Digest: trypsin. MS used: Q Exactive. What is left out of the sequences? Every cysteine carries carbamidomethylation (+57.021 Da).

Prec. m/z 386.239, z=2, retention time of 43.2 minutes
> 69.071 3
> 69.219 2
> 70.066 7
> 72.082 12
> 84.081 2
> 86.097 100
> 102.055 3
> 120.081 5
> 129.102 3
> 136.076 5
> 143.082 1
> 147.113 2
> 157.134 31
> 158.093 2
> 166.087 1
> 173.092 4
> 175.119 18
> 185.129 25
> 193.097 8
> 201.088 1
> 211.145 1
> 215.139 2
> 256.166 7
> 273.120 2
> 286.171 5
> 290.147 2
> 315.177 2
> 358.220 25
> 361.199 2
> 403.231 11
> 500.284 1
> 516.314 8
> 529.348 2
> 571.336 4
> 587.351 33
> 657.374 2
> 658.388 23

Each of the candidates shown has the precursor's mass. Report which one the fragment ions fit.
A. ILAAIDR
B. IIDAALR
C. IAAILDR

C.

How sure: high, 95%
Peak assignments: 86.097 [imm. L/I] | 587.351 [y5] | 157.134 [a2] | 185.129 [b2] | 658.388 [y6] | 175.119 [y1] | 403.231 [y3] | 516.314 [y4] | 256.166 [b3] | 273.120 [y2-NH3] | 158.093 [y1-NH3] | 290.147 [y2] | 143.082 [AA internal]